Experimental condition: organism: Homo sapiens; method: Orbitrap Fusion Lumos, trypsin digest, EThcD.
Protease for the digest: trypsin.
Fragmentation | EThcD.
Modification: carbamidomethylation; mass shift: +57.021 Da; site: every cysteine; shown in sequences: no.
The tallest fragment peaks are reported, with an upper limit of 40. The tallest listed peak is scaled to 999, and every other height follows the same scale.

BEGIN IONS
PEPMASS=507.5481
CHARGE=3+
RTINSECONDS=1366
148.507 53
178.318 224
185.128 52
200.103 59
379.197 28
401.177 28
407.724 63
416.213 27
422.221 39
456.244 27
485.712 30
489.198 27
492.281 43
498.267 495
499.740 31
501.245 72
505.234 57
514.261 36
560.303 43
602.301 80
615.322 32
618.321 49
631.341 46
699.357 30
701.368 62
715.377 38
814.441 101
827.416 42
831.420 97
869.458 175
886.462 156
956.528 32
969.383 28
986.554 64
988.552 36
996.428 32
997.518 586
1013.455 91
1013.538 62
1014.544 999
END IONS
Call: MCAEALM[+15.9949]EQEHR (confidence 50%) / M[+15.9949]CAEALMEQEHR (confidence 10%)
Localization is not certain.
Labelled peaks (first sequence):
z8: 1013.46
c8: 969.38
Probably mixed in: GNQTLYYR, charge 2, m/z 507.75; its peaks: b4 401.18, y3 501.25, b5 514.26, y5 715.38